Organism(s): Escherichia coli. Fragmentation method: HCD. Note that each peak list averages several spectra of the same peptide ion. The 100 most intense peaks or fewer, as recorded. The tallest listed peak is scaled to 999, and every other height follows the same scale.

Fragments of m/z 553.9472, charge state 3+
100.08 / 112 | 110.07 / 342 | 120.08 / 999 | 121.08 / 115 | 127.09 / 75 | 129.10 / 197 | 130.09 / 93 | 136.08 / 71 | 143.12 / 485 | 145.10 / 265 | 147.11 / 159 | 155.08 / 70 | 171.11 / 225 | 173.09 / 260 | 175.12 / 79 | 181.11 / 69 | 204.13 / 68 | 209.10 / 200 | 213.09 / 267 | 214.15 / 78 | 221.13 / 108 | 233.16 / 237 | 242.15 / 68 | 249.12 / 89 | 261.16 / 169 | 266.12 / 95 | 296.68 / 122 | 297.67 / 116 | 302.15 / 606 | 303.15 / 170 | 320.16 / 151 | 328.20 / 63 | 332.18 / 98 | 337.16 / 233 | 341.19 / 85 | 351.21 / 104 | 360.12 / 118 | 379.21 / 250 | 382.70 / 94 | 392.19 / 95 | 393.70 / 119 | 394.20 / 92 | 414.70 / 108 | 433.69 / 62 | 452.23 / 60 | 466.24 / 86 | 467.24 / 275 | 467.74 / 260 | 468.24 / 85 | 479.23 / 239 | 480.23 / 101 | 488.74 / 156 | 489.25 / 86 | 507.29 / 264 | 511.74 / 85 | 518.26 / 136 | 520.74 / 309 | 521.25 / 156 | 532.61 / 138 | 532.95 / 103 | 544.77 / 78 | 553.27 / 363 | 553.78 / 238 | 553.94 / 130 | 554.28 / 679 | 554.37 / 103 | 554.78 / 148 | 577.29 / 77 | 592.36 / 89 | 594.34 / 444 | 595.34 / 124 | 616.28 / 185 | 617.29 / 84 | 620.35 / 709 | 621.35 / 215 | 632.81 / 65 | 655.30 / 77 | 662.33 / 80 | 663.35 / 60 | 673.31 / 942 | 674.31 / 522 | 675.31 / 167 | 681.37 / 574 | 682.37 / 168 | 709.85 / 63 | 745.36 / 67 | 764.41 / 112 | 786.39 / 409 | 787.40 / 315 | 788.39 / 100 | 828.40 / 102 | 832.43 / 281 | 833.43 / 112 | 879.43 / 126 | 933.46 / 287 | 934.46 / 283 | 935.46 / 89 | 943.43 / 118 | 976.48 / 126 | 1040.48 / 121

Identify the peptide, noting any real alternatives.
GIAHQLPDM(+15.99)SSGFRK [0.99]

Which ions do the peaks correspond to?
[(147.11, "y1"), (594.34, "y5"), (297.67, "y5²⁺"), (681.37, "y6"), (341.19, "y6²⁺"), (828.40, "y7"), (414.70, "y7²⁺"), (943.43, "y8"), (1040.48, "y9"), (520.74, "y9²⁺"), (709.85, "y12²⁺"), (745.36, "y13²⁺"), (171.11, "b2"), (242.15, "b3"), (379.21, "b4"), (620.35, "b6"), (832.43, "b8"), (129.10, "y1-H2O"), (130.09, "y1-NH3"), (663.35, "y6-H2O"), (332.18, "y6-H2O²⁺"), (764.41, "y7-CH4SO"), (382.70, "y7-CH4SO²⁺"), (879.43, "y8-CH4SO"), (976.48, "y9-CH4SO"), (488.74, "y9-CH4SO²⁺"), (511.74, "y9-H2O²⁺"), (632.81, "y11-NH3²⁺"), (143.12, "a2"), (214.15, "a3"), (351.21, "a4"), (592.36, "a6"), (532.61, "precursor-CH4SO³⁺"), (553.94, "precursor³⁺"), (181.11, "internal AH-CO"), (209.10, "internal AH"), (213.09, "internal PD"), (266.12, "internal HQ"), (337.16, "internal AHQ"), (360.12, "internal PDM(+15.99)"), (110.07, "imm(H)"), (120.08, "imm(F)"), (121.08, "imm(F)+i"), (489.25, "y9-CH4SO²⁺+i"), (521.25, "y9²⁺+i"), (532.95, "precursor-CH4SO³⁺+i"), (595.34, "y5+i"), (621.35, "b6+i"), (682.37, "y6+i"), (833.43, "b8+i")]

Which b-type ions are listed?
b2, b3, b4, b6 and b8.

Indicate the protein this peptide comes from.
Cytochrome c-type protein TorC (torC, P33226), residues 176 to 190.